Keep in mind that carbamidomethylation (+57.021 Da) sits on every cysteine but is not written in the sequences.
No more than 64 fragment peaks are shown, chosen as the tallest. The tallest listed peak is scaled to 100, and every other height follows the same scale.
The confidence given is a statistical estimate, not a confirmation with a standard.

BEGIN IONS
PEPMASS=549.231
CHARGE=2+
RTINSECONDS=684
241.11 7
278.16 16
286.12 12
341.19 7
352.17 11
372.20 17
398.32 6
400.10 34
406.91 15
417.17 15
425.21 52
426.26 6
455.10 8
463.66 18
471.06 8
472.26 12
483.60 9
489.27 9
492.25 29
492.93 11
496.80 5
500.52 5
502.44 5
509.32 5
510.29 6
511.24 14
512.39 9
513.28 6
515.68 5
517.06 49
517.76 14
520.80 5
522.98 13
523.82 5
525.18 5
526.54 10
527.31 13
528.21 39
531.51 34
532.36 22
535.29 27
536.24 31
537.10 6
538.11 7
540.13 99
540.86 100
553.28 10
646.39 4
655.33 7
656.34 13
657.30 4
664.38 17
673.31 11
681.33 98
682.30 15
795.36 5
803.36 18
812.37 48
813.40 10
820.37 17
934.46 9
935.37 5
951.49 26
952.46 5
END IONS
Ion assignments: y2 = 278.16, y3 = 425.21, y4 = 553.28, y5 = 681.33, y5 2+ = 341.19, y6 = 812.37, y6 2+ = 406.91, y7 2+ = 463.66, y8 2+ = 492.25, y9 2+ = 520.80, b4 = 286.12, b5 = 417.17, b7 = 673.31, b8 = 820.37, b9 = 951.49, y4-H2O = 535.29, y4-NH3 = 536.24, y6-NH3 = 795.36, b5-NH3 = 400.10, b6-H2O = 527.31, b6-NH3 = 528.21, b7-H2O = 655.33, b7-NH3 = 656.34, b8-NH3 = 803.36, precursor-H2O 2+ = 540.13, y3 isotope = 426.26, y4-NH3 isotope = 537.10, b7-NH3 isotope = 657.30, y5 isotope = 682.30, y6 isotope = 813.40, b9 isotope = 952.46
ID: GGGNMQQM(+15.99)MK
ID confidence: 0.95
Next best: none
Formula: C41H72N14O15S3 | Theoretical neutral mass: 1096.4464 Da | Backbone bonds with an ion: 9 of 9 | Taxon: Staphylococcus aureus | Neutral mass: 1096.447 Da

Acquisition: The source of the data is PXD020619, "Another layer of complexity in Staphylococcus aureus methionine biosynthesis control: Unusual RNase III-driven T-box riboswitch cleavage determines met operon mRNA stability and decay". The sample is from Staphylococcus aureus subsp. aureus str. Newman. Conditions of this sample: strain: Newman; material: cells; medium: chemically defined medium without methionine; treatment: methionine addition after methionine deprivation; dose: 10 mM methionine; time: 60 min after methionine addition; method: Orbitrap Elite, label-free. Proteins were proteolysed with trypsin. Fragmented using CID. Fragment tolerance: 0.5 m/z.